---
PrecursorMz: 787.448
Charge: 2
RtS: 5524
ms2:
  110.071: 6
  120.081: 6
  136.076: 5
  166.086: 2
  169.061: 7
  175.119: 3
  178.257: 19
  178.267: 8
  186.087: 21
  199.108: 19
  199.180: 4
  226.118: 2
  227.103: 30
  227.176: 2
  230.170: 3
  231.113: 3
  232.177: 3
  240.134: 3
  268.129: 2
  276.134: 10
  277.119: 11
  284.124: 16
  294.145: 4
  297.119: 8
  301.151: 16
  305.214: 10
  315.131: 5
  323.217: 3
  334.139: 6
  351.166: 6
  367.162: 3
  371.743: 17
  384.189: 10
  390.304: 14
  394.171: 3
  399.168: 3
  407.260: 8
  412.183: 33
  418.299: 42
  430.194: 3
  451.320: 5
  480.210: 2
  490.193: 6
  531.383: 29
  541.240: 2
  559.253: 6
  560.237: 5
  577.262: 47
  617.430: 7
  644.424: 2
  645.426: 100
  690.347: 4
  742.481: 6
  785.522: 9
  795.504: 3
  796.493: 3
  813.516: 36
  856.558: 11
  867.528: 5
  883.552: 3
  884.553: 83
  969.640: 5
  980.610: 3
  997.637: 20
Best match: [+304.2071]-ILNPAAIPEGQF (confidence 99%)
Modified residues: a TMTpro tag on the N-terminus
Calculated monoisotopic mass: 1572.8836 Da
Explained intensity: 81%
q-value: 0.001
Neutral mass: 1572.881 Da
Cleavage: one end was not made by the enzyme
Stretches of unproven order: none
Peaks accounted for: 120.081 [imm. F]; 166.086 [y1]; 186.087 [internal GQ]; 199.108 [internal PE-CO]; 227.103 [internal PE]; 240.134 [internal PAA]; 276.134 [y2-H2O]; 277.119 [y2-NH3]; 284.124 [internal PEG]; 294.145 [y2]; 297.119 [internal EGQ-H2O]; 305.214 [intact tag]; 315.131 [internal EGQ]; 334.139 [y3-NH3]; 351.166 [y3]; 390.304 [a1]; 412.183 [internal PEGQ]; 418.299 [b1]; 480.210 [y4]; 531.383 [b2]; 559.253 [y5-H2O]; 560.237 [y5-NH3]; 577.262 [y5]; 617.430 [a3]; 645.426 [b3]; 690.347 [y6]; 742.481 [b4]; 785.522 [a5]; 795.504 [b5-H2O]; 796.493 [b5-NH3]; 813.516 [b5]; 856.558 [a6]; 867.528 [b6-NH3]; 884.553 [b6]; 969.640 [a7]; 980.610 [b7-NH3]; 997.637 [b7]

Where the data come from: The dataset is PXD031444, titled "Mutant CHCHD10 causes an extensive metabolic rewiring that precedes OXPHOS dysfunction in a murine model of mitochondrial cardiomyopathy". organism=Mus musculus. Conditions of this sample: material: heart. The enzyme used for digestion was trypsin. Fragmentation by HCD; spectra measured on Orbitrap Fusion Lumos.